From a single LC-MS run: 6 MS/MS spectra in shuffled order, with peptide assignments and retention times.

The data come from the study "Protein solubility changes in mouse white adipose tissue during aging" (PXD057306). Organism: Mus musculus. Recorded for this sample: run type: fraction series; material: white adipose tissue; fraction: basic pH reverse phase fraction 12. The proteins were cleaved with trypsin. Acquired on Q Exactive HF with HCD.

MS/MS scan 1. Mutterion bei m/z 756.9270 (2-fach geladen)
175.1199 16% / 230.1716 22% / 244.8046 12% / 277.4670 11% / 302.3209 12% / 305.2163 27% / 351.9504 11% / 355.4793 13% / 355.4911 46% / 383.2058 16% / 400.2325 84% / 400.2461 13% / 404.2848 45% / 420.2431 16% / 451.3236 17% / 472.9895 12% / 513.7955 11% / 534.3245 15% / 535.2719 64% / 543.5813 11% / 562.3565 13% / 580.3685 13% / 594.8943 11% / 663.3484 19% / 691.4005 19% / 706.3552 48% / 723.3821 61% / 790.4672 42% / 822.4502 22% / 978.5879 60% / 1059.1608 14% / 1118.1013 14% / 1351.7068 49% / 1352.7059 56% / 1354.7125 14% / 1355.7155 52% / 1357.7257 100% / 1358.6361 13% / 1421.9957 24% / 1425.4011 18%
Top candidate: (+304.21)-VASEVPPEPQR [secure]
Fragment matches:
y(1)	175.1199
tag ion	305.2163
y(3)-NH3	383.2058
y(3)	400.2325
b(1)	404.2848
b(3)	562.3565
b(4)	691.4005
y(6)-NH3	706.3552
y(6)	723.3821
b(5)	790.4672
y(7)	822.4502
RT (min): 17.5

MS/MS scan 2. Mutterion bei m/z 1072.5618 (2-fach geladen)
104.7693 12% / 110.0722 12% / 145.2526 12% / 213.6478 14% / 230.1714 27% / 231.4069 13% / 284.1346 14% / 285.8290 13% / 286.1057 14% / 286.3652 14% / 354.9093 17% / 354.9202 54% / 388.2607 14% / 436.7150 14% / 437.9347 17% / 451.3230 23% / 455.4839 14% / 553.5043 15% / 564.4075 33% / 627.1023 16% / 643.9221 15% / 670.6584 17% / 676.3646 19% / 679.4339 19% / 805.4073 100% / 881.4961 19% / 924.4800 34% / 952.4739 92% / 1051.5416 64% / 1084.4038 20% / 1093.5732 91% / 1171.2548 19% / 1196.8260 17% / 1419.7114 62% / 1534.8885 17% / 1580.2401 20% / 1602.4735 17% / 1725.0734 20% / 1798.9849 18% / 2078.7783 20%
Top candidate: (+304.21)-NQEEFVPDSDDIK(+304.21) [secure]
Fragment matches:
y(1)	451.3230
y(2)	564.4075
b(3)	676.3646
y(3)	679.4339
b(4)	805.4073
y(5)	881.4961
a(5)	924.4800
b(5)	952.4739
b(6)	1051.5416
y(7)	1093.5732
RT (min): 40.2

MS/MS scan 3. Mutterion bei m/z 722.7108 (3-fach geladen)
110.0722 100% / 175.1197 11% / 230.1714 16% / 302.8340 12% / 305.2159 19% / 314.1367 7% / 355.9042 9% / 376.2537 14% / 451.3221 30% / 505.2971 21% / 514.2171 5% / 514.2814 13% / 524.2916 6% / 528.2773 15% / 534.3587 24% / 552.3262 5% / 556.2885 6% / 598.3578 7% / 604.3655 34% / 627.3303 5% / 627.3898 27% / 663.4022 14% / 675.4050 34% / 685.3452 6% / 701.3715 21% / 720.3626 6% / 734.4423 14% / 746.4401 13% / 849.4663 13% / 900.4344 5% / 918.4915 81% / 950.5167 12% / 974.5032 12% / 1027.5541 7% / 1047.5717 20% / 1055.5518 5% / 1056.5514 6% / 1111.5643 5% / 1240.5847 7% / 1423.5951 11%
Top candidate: (+304.21)-AEVAAGDHPTDAEM(+15.99)K(+304.21) [secure]
Fragment matches:
immonium H	110.0722
tag ion	305.2159
PTD internal	314.1367
b(1)	376.2537
y(1)	451.3221
b(2)	505.2971
PTDAE internal	514.2171
y(7)-CH4SO^2	524.2916
b(8)^2	528.2773
y(2)-CH4SO	534.3587
y(7)^2	556.2885
y(2)	598.3578
b(3)	604.3655
b(10)^2	627.3303
y(3)-CH4SO	663.4022
b(4)	675.4050
p-CH4SO^3	701.3715
b(12)^2	720.3626
y(4)-CH4SO	734.4423
b(5)	746.4401
y(5)-CH4SO	849.4663
b(7)	918.4915
y(6)-CH4SO	950.5167
a(8)	1027.5541
y(7)-CH4SO	1047.5717
b(8)	1055.5518
b(8)+i	1056.5514
y(7)	1111.5643
RT (min): 12.7

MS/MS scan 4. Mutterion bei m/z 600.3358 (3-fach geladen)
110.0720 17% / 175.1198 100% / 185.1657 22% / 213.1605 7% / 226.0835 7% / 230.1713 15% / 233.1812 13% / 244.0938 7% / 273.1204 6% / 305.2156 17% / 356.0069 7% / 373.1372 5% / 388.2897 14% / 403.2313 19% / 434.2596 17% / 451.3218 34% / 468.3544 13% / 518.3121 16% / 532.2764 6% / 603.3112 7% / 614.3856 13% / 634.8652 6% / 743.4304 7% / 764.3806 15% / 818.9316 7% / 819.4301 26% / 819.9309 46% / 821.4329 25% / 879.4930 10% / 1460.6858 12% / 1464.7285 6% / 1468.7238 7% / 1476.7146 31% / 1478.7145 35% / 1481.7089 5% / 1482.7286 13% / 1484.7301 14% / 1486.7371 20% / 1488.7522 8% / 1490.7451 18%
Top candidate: (+304.21)-ETNDK(+304.21)AELDR [secure]
Fragment matches:
y(1)	175.1198
y(2)-NH3	273.1204
tag ion	305.2156
y(3)	403.2313
b(1)	434.2596
y(6)^2	518.3121
y(4)	532.2764
y(5)	603.3112
b(4)	764.3806
RT (min): 11.9

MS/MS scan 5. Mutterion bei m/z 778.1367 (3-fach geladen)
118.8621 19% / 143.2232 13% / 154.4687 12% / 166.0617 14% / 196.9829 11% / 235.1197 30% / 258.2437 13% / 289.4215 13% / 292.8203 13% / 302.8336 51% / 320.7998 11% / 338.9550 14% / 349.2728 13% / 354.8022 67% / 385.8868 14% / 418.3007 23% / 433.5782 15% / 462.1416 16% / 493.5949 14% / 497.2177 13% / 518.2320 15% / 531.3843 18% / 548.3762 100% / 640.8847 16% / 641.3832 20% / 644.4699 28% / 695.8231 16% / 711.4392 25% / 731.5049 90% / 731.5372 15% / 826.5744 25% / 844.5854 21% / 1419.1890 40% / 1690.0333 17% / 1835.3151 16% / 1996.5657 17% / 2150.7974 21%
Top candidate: (+304.21)-LLLSIPHSDLLDYPK(+304.21) [secure]
Fragment matches:
b(1)	418.3007
b(2)	531.3843
y(2)	548.3762
b(9)^2	640.8847
b(9)^2+i	641.3832
b(3)	644.4699
y(3)	711.4392
b(4)	731.5049
b(5)-H2O	826.5744
b(5)	844.5854
RT (min): 72.7

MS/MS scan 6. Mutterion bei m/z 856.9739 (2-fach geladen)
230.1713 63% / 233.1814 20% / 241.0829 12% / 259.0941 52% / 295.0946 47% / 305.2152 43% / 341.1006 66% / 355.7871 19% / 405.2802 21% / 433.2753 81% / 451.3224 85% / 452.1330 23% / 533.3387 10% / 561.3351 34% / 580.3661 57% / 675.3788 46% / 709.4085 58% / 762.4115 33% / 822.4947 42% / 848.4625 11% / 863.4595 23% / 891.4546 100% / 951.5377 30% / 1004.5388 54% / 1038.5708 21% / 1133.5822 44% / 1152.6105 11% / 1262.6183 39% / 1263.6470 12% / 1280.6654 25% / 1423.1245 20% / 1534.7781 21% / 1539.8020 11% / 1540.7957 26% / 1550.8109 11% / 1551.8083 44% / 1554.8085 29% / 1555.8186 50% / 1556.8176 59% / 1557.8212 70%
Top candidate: (+304.21)-QQNSELEEK(+304.21) [secure]
Fragment matches:
EE-H2O internal	241.0829
EE internal	259.0941
tag ion	305.2152
a(1)	405.2802
b(1)	433.2753
y(1)	451.3224
a(2)	533.3387
b(2)	561.3351
y(2)	580.3661
b(3)	675.3788
y(3)	709.4085
b(4)	762.4115
y(4)	822.4947
p-NH3^2	848.4625
a(5)	863.4595
b(5)	891.4546
y(5)	951.5377
b(6)	1004.5388
y(6)	1038.5708
b(7)	1133.5822
y(7)	1152.6105
b(8)	1262.6183
y(8)-NH3	1263.6470
y(8)	1280.6654
RT (min): 13.8